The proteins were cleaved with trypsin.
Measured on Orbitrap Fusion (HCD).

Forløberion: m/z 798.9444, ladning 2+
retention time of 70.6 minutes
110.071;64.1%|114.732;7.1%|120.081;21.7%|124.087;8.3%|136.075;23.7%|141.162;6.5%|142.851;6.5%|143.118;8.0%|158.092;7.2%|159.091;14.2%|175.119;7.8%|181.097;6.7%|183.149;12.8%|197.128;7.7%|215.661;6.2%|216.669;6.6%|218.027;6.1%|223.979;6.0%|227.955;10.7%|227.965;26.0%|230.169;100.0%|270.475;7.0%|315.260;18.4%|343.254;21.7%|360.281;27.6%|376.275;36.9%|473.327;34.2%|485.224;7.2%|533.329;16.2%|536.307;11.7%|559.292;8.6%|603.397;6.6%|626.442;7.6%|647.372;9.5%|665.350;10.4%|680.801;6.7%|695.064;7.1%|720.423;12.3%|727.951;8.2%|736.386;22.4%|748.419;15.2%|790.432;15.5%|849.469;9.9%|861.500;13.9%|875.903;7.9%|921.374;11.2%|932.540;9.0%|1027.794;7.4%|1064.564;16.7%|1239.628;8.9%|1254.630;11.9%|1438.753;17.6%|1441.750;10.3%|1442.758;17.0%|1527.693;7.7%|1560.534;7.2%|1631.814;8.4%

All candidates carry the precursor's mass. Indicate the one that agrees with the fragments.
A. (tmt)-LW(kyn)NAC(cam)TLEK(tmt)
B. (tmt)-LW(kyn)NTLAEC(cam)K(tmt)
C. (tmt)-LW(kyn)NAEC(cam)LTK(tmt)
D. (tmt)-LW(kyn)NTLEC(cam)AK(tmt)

Option: B; peptide: (tmt)-LW(kyn)NTLAEC(cam)K(tmt).

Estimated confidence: very likely, 90%
Peak annotations: 159.091 (Imm-W) | 230.169 (intact tag) | 315.260 (a(1)) | 343.254 (b(1)) | 376.275 (y(1)) | 533.329 (b(2)) | 536.307 (y(2)) | 647.372 (b(3)) | 665.350 (y(3)) | 720.423 (a(4)) | 736.386 (y(4)) | 748.419 (b(4)) | 790.432 (prec-17^2) | 849.469 (y(5)) | 861.500 (b(5)) | 932.540 (b(6)) | 1064.564 (y(7)) | 1254.630 (y(8))